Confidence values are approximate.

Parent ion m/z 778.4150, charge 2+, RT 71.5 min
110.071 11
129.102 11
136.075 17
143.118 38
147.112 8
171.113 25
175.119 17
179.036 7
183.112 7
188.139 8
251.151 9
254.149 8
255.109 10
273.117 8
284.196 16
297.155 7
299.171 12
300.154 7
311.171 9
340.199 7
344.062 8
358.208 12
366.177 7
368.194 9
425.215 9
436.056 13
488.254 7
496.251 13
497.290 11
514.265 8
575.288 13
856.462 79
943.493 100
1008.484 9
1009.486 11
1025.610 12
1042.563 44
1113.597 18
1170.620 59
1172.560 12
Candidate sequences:
* AGGSLGAVSPALSGGQAR (confidence 99%)
Calculated mass: 1554.8114 Da; Error: +2.6 ppm; Intensity explained: 66%; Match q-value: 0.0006; Protein: Ras-related protein Rab-12 (Rab12, P35283); Measured neutral mass: 1554.815 Da
Annotated peaks:
| m/z | ion |
|---|---|
| 943.493 | y10 |
| 856.462 | y9 |
| 1170.620 | y13 |
| 1042.563 | y11 |
| 143.118 | internal-LG-28 |
| 171.113 | internal-LG |
| 1113.597 | y12 |
| 175.119 | y1 |
| 496.251 | b7-18 |
| 575.288 | y6 |
| 255.109 | b4-18 |
| 368.194 | b5-18 |
| 425.215 | b6-18 |
| 273.117 | b4 |
| 514.265 | b7 |
| 488.254 | y5 |

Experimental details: Organism(s): Mus musculus. The sample: genotype: wild type. The protease used was trypsin. Which instrument and fragmentation? Q Exactive Plus and HCD.